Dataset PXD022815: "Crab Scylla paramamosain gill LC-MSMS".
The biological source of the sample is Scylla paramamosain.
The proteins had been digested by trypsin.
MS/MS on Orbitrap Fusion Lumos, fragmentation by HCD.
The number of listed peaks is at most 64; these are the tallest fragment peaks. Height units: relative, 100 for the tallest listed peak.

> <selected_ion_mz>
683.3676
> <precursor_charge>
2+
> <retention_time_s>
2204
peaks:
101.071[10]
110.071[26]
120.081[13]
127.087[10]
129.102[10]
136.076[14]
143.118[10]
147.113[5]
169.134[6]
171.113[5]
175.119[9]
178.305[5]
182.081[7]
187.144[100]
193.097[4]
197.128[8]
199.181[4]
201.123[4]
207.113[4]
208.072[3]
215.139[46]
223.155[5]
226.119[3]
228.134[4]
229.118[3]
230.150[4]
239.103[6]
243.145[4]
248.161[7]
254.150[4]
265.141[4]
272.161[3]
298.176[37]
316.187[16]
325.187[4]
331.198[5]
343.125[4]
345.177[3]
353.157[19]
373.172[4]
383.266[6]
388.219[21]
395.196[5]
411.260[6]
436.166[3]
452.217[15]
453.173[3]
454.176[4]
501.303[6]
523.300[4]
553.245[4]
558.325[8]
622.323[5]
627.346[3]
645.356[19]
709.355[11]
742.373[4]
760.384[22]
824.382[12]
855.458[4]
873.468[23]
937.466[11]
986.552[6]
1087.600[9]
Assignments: 129.102 (y1-18) | 143.118 (int. GI-28) | 147.113 (y1) | 171.113 (int. GI) | 187.144 (a2) | 197.128 (b2-18) | 201.123 (int. ID-28) | 215.139 (b2) | 228.134 (int. GIG) | 229.118 (int. ID) | 230.150 (y2-18) | 248.161 (y2) | 298.176 (b3-18) | 316.187 (b3) | 331.198 (y3-64) | 373.172 (int. IDSG) | 388.219 (y4-64) | 395.196 (y3) | 411.260 (b4-18) | 452.217 (y4) | 501.303 (y5-64) | 558.325 (y6-64) | 622.323 (y6) | 645.356 (y7-64) | 709.355 (y7) | 760.384 (y8-64) | 824.382 (y8) | 873.468 (y9-64) | 937.466 (y9) | 986.552 (y10-64) | 1087.600 (y11-64)
Possible identities:
* TLTIIDSGIGM(ox)TK (0.99)
Modified residues: oxidation on M11
Monoisotopic mass: 1364.7221 Da
Precursor mass error: -1.1 ppm
Bond coverage: 10 of 12
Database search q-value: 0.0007
Precursor neutral mass: 1364.721 Da